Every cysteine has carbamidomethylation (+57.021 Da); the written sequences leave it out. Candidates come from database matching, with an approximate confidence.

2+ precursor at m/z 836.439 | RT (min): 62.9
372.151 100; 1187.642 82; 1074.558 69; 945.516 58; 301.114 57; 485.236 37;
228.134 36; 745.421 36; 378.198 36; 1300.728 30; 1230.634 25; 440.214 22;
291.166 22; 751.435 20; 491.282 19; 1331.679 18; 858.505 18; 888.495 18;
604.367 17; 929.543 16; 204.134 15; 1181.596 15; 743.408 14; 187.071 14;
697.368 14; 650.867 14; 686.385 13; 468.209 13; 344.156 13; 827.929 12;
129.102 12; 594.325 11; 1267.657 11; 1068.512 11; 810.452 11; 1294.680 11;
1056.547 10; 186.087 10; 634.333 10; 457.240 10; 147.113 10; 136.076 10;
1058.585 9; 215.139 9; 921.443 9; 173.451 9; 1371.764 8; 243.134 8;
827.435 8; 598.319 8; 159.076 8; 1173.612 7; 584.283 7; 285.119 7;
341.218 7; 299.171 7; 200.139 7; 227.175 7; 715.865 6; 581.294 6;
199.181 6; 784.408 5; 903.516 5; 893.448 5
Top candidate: DANALLEGHFLLSSGK
Estimated confidence: high
Modified residues: none; Calculated mass: 1670.8628 Da; Explained intensity: 74%; Bonds covered: 14 of 15; Protein match: Orotate phosphoribosyltransferase (pyrE, A0AA86AP54); Location: 9-24; Species: Sulfurospirillum multivorans
Fragment matches: y1-H2O = 129.10, y1 = 147.11, a2 = 159.08, int AN = 186.09, b2 = 187.07, int LL-CO = 199.18, y2 = 204.13, int LE-CO = 215.14, int LL = 227.18, int LE = 243.13, y3 = 291.17, int NAL = 299.17, b3 = 301.11, a4 = 344.16, b4 = 372.15, y4 = 378.20, a5 = 457.24, b5-NH3 = 468.21, b5 = 485.24, y5 = 491.28, b6-NH3 = 581.29, y11²⁺ = 594.33, b6 = 598.32, y6 = 604.37, y12²⁺ = 650.87, y13²⁺ = 686.39, y14²⁺ = 743.41, y7 = 751.44, parent-H2O²⁺ = 827.44, parent-NH3²⁺ = 827.93, y8 = 888.50, a9 = 893.45, b9 = 921.44, y9 = 945.52, y10-H2O = 1056.55, b10 = 1068.51, y10 = 1074.56, b11 = 1181.60, y11 = 1187.64, b12 = 1294.68, y12 = 1300.73, y13 = 1371.76

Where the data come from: Species listed for the study: Sulfurospirillum multivorans and Sulfurospirillum cavolei NBRC 109482. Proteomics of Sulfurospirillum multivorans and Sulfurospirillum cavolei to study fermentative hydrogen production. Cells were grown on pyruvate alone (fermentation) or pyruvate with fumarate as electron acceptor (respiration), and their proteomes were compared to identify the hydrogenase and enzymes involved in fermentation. The sample: material: cells; extract: crude extract, short SDS gel cleanup. Proteins were digested with trypsin. Instrument: Orbitrap Fusion (fragmentation by HCD).